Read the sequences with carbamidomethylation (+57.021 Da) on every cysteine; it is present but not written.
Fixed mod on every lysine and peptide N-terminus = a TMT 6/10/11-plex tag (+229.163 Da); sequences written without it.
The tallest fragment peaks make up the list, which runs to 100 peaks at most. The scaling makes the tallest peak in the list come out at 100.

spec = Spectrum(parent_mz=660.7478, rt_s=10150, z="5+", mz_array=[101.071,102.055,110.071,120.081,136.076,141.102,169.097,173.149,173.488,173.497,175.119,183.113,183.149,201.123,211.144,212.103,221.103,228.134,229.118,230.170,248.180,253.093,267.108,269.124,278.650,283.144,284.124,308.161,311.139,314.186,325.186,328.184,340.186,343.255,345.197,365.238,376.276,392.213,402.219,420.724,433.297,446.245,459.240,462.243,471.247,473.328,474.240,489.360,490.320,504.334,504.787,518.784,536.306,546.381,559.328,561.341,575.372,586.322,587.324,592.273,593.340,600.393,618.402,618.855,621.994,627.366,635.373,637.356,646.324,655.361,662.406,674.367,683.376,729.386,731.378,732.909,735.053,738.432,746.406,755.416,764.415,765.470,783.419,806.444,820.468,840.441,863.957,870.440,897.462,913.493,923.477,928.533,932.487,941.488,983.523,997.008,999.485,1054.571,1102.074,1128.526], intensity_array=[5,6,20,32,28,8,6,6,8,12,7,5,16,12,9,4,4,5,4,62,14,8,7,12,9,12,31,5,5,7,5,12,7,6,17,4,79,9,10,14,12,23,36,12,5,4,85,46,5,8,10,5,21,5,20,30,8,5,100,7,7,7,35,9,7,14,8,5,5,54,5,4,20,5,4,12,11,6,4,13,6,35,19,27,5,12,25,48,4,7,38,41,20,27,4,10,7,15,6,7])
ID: DELPADLNPLEHDFVEDKEVCK - 99%
Monoisotopic mass: 3298.7000 Da; Error: +0.8 ppm; Intensity explained: 57%; Bonds covered: 19 of 21
What each peak is: y1 376.276, y2 536.306, y3 635.373, y4 764.415, y5^2+ 561.341, y6^2+ 618.855, y7^2+ 683.376, y8^2+ 732.909, y9^2+ 806.444, y10^2+ 863.957, y11^2+ 932.487, y11^3+ 621.994, y12^2+ 997.008, y14^2+ 1102.074, y14^3+ 735.053, b1 345.197, b2 474.240, b3 587.324, b5 755.416, b6 870.440, b7 983.523, y4-18 746.406, y7-18^2+ 674.367, y11-18^2+ 923.477, a2 446.245, a3 559.328, int(PA-28) 141.102, int(PA) 169.097, int(LP-28) 183.149, int(DL-28) 201.123, int(LP) 211.144, int(NP) 212.103, int(LN) 228.134, int(DL) 229.118, int(HD) 253.093, int(EH) 267.108, int(PAD) 284.124, int(LNP) 325.186, int(ELP) 340.186, int(PLEHD) 592.273, int(EDKE) 731.378, immonium E 102.055, immonium H 110.071, immonium F 120.081, whole tag 230.170
Likely also present: GDGPVQGTIYFELK [z=3] - b2 402.219, b3 459.240, y2 489.360, y3 618.402, b5 655.361, y4 765.470, b6 783.419, b7 840.441, y5 928.533, b8 941.488, b9 1054.571

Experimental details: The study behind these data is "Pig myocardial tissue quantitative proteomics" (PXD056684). The sample was obtained from Sus scrofa domesticus. Experimental condition: strain: Large White; material: myocardial tissue. Proteins were subjected to digestion with trypsin. MS/MS on Orbitrap Fusion, fragmentation by HCD.